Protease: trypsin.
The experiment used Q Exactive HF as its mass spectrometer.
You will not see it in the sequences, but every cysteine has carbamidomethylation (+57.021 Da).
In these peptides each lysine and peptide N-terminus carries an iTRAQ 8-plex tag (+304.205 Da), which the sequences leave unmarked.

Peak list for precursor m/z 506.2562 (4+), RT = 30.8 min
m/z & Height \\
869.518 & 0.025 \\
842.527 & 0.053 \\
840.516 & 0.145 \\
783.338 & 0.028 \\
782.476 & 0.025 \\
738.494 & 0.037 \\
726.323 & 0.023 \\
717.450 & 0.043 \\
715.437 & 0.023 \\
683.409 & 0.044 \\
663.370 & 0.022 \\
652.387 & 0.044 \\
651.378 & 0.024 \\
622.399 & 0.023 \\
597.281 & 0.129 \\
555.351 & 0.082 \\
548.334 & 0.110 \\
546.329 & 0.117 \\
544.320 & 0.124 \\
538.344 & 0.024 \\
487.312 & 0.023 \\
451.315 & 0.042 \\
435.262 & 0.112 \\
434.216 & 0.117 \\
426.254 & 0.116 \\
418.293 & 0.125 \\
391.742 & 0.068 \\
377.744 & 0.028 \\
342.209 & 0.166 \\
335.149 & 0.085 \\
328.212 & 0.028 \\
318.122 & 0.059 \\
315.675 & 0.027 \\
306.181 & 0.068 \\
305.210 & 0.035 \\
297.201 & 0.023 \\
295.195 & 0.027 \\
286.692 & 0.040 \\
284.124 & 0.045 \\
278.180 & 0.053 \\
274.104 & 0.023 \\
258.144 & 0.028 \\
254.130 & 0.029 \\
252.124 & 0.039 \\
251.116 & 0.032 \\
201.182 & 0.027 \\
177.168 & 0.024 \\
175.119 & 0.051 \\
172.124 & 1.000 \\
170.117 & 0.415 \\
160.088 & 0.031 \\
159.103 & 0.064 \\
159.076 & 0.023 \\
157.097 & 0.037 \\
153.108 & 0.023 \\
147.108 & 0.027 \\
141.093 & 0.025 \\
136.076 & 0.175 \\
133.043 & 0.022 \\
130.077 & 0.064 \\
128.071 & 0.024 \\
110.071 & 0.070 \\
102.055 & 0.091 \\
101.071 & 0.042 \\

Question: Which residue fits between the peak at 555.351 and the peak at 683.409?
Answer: Spacing 128.058 -> glutamine (Q), residue mass 128.059.

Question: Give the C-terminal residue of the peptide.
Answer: Arginine (R)

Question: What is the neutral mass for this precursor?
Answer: It comes to 2020.996 Da, via (m/z − 1.00728) × 4.

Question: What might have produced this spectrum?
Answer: LHQVSPADSGEYVCR, probability 0.99

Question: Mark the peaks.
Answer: 136.076 [imm. Y] | 342.209 [b3++] | 597.281 [y4+] | 418.293 [b1+] | 434.216 [y3+] | 426.254 [b5-H2O++] | 435.262 [b5++] | 102.055 [imm. E] | 335.149 [y2+] | 555.351 [b2+] | 110.071 [imm. H] | 391.742 [b4++] | 318.122 [y2-NH3+] | 278.180 [b2++] | 175.119 [y1+] | 284.124 [int PAD] | 683.409 [b3+] | 101.071 [imm. Q] | 305.210 [intact tag] | 783.338 [y6+] | 782.476 [b4+] | 869.518 [b5+] | 274.104 [int ADS] | 726.323 [y5+] | 133.043 [imm. C(cam)]

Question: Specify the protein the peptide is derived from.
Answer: Basement membrane-specific heparan sulfate proteoglycan core protein (A0A8C2SDJ3), residues 2205 to 2219; the same sequence is also encoded elsewhere (other genes: 1).

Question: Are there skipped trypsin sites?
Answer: Zero missed sites.

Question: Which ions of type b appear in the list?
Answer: b1, b2, b3, b4 and b5.